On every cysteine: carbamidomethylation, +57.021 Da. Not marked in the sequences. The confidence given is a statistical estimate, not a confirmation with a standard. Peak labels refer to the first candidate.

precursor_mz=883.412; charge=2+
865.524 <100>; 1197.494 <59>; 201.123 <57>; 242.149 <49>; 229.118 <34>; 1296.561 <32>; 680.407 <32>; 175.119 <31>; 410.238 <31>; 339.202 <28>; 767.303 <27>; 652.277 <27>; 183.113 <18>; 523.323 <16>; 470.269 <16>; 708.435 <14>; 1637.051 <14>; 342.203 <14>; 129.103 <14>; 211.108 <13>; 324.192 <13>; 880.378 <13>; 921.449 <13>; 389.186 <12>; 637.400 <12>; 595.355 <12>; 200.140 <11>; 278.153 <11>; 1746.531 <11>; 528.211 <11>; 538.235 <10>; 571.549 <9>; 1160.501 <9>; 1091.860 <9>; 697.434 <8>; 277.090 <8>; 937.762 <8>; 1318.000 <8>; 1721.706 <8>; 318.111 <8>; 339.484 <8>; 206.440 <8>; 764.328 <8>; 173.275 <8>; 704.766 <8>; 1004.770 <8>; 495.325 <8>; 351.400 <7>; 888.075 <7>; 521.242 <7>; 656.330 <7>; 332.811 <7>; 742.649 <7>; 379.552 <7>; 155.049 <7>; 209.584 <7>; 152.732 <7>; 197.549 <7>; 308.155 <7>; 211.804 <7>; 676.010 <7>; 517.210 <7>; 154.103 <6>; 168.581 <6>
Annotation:
y_2 +MK 278.153
y_4 +ME 538.235
y_5 +N 652.277
y_6 +D 767.303
y_7 +I 880.378
y_10 +GEM 1197.494
y_11 +V 1296.561
b_2 +EV 229.118
b_3 +L 342.203
y_1-H2O 129.103
y_3-H2O 389.186
b_2-H2O 211.108
b_3-H2O 324.192
a_2 201.123
GEM internal 318.111
First choice: EVLQVGEMIDNMEMK
Assignment confidence: firm, 99%
Molecular formula: C73H124N18O26S3 | Theoretical neutral mass: 1764.8096 Da | Bonds covered: 9 of 14 | Source protein: Regulator of G-protein signaling 9-binding protein (RGS9BP, Q6ZS82) | Species: Homo sapiens | Neutral mass: 1764.809 Da | Order not fixed by the main ion series: E1-V2, G6-M8, M12-E13, M14-K15

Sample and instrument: The sample derives from Homo sapiens. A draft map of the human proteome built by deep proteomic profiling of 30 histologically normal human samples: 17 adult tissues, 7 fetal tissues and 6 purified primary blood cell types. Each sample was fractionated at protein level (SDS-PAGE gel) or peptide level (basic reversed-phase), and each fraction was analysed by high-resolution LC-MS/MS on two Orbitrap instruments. Sample conditions: clinical group: histologically normal; time: adult; material: retina; extract: basic reversed-phase peptide fractionation; method: basic reversed-phase fractionation, LTQ Orbitrap Elite; fraction: 08. Digestion of the proteins employed trypsin. Fragmentation | HCD.